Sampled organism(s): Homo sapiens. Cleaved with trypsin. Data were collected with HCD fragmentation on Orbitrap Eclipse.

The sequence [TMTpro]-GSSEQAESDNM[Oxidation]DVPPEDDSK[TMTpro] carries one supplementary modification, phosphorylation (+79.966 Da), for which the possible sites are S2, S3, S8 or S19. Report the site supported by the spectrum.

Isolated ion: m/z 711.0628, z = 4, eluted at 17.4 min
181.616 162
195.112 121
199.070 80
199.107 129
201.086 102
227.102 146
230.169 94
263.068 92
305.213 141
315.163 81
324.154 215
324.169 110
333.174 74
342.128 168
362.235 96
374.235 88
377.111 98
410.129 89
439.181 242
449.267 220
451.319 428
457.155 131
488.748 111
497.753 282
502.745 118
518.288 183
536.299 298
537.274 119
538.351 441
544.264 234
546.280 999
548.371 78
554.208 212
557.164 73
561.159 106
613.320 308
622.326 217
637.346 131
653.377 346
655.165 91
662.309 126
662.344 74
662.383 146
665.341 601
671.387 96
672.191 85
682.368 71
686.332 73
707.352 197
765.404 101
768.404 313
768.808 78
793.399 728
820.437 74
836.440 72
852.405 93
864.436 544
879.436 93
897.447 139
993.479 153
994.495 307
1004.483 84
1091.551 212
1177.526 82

Localization to S8 is in line with b(4) at 665.341, b(5) at 793.399 and b(6) at 864.436; localization to S3 is not. What is seen for b(4) at 665.341, b(5) at 793.399 and b(6) at 864.436 fits S8 and does not fit S2. Putting the modification on S8 matches y(2) at 538.351, y(7)++ at 546.280 and y(3) at 653.377; putting it on S19 does not. The site is S8, and the peptide is written [TMTpro]-GSSEQAES[Phospho]DNM[Oxidation]DVPPEDDSK[TMTpro].

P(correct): 99%
Fragment ions: 195.112 = internal PP; 199.107 = internal PE-CO; 201.086 = internal AE; 227.102 = internal PE; 263.068 = internal M[Oxidation]D; 305.213 = whole tag; 324.154 = internal PPE; 342.128 = internal PED; 362.235 = b(1); 377.111 = internal DNM[Oxidation]; 439.181 = internal PPED; 449.267 = b(2); 451.319 = y(1); 457.155 = internal PEDD; 488.748 = y(6)-H2O++; 497.753 = y(6)++; 518.288 = b(3)-H2O; 536.299 = b(3); 537.274 = y(7)-H2O++; 538.351 = y(2); 546.280 = y(7)++; 554.208 = internal PPEDD; 637.346 = a(4); 653.377 = y(3); 665.341 = b(4); 765.404 = a(5); 768.404 = y(4); 793.399 = b(5); 836.440 = a(6); 864.436 = b(6); 879.436 = y(5)-H2O; 897.447 = y(5); 993.479 = b(7); 994.495 = y(6); 1091.551 = y(7); 1177.526 = b(9)-H3PO4